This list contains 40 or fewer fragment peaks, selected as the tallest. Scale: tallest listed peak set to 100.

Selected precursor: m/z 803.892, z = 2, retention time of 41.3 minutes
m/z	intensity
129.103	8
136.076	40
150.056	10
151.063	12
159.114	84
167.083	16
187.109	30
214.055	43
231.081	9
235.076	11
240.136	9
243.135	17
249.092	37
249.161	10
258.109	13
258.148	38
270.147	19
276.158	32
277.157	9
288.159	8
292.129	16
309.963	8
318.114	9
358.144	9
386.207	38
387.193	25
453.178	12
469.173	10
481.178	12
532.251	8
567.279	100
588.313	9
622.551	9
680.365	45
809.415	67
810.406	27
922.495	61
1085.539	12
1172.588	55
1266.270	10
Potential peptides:
1. SVTM(ox)SYLEIYQEK [secure]
Molecular formula: C71H111N15O25S; Matched intensity: 77%; Protein match: Kinesin-like protein KIF22 (KIF22, Q14807); Measured neutral mass: 1605.769 Da
Ion assignments:
129.103	8	y1-H2O
136.076	40	imm(Y)
150.056	10	unknown
151.063	12	unknown
159.114	84	a2
167.083	16	unknown
187.109	30	b2
214.055	43	unknown
231.081	9	int TM(ox)-H2O
235.076	11	int M(ox)S
240.136	9	unknown
243.135	17	int LE
249.092	37	int TM(ox)
249.161	10	int YL-CO
258.109	13	int QE
258.148	38	y2-H2O
270.147	19	b3-H2O
276.158	32	y2
277.157	9	int YL
288.159	8	b3
292.129	16	int YQ
309.963	8	unknown
318.114	9	unknown
358.144	9	unknown
386.207	38	y3-H2O
387.193	25	y3-NH3
453.178	12	unknown
469.173	10	unknown
481.178	12	unknown
532.251	8	unknown
567.279	100	y4
588.313	9	unknown
622.551	9	unknown
680.365	45	y5
809.415	67	y6
810.406	27	unknown
922.495	61	y7
1085.539	12	unknown
1172.588	55	y9
1266.270	10	unknown

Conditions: Derived from Homo sapiens. Fragmentation mode: HCD.